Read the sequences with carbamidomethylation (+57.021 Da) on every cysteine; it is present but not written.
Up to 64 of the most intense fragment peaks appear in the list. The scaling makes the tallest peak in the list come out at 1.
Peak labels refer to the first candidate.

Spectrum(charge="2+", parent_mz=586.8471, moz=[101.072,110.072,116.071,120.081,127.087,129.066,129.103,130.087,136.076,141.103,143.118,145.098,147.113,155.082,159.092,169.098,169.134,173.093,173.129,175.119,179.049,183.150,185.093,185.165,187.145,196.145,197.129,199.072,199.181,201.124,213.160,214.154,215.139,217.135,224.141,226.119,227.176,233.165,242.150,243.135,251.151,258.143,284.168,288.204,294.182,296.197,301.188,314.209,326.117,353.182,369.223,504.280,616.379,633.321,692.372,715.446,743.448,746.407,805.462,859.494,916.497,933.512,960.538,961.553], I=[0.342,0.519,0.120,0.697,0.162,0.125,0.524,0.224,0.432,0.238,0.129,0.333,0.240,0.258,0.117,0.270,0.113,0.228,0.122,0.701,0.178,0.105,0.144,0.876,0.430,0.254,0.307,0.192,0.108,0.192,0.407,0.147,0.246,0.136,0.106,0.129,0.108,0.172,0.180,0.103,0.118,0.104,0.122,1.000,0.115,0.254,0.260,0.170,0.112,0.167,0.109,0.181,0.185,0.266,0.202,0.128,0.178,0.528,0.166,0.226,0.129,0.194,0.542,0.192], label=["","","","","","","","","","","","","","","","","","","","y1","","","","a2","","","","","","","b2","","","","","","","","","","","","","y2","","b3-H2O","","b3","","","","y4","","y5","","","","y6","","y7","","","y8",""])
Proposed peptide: LVTLLETDLR [confident, 99%]
Mods: none; Elemental formula: C52H93N13O17; From protein: Nuclear pore complex protein (NCU09814, Q7SDI7); Location: 435-444; Observed mass: 1171.680 Da; Order taken from the database: L1-V2, T7-D8

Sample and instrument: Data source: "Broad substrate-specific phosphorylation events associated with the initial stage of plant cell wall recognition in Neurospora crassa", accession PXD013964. Sample from Neurospora crassa. Experimental condition: strain: FGSC 2489; genotype: wild type; medium: Vogel's salts, pre-grown on 2% sucrose; treatment: cellobiose; dose: 0.5%; time: 2 minute. Digestion: trypsin. Mass spectrometer used: Q Exactive.